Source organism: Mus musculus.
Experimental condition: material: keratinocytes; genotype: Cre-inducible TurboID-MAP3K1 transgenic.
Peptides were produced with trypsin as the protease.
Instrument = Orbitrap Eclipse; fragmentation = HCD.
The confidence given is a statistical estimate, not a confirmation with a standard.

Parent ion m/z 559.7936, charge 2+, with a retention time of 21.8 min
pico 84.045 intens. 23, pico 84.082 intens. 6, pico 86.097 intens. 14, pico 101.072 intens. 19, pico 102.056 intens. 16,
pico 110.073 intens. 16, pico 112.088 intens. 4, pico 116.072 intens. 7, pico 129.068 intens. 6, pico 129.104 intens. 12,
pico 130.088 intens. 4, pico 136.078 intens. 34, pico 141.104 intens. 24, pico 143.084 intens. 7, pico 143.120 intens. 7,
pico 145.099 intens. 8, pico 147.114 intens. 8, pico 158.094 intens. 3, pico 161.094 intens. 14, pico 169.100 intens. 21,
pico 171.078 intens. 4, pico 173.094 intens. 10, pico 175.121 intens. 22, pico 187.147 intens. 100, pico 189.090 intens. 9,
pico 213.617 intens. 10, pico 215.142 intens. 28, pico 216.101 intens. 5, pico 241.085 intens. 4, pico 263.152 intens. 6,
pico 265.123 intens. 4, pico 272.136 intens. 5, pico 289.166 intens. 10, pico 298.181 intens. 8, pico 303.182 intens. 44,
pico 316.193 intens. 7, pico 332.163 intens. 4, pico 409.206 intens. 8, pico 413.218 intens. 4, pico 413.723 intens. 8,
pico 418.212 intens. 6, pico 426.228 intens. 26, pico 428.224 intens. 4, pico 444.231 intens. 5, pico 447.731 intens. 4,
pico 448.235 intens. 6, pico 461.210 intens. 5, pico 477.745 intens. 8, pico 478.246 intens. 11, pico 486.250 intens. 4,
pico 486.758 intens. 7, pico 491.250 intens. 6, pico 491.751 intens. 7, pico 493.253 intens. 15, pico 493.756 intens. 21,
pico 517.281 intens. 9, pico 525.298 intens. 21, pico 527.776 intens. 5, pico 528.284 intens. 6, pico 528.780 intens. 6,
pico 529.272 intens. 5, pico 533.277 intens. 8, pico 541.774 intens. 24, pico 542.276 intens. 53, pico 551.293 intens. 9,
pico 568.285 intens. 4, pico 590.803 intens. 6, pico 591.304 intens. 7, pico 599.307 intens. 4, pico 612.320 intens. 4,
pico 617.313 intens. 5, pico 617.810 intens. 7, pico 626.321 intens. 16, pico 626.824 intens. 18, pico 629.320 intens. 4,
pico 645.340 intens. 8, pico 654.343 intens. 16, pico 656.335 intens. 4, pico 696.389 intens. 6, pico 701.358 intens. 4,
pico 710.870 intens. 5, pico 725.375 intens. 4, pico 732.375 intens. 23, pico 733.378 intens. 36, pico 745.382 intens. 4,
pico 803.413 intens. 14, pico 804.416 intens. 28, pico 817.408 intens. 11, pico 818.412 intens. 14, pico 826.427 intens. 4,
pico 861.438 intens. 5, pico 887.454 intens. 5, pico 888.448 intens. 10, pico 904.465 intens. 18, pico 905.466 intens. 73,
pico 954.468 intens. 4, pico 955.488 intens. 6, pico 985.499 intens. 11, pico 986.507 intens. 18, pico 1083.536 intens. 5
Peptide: TLTASQVDQR (0.99)
Modified residues: none
Mass error: -0.1 ppm
Share of listed intensity explained: 29%
Bonds covered: 8 of 9
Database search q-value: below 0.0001
Taxon: Mus musculus
Observed mass: 1117.573 Da
Peaks accounted for: y1 +R (175.121), y2 +Q (303.182), y3 +D (418.212), y4 +V (517.281), y5 +Q (645.340), y6 +S (732.375), y7 +A (803.413), y8 +T (904.465), b2 +TL (215.142), b3 +T (316.193), y1-NH3 (158.094), b3-H2O (298.181), a2 (187.147), precursor-NH3^2 (551.293), Imm-Q-NH3 (84.045), Imm-L/I (86.097), Imm-Q (101.072), Imm-R-NH3 (112.088)
Apparently also in the isolation window: TSTLRHEEQPAPAYEVHNR (4+, m/z 559.53): b2 (189.090), y2 (289.166), y3 (426.228), y4 (525.298), y5 (654.343), b6 (696.389), y6 (817.408), y7 (888.448), y8 (985.499)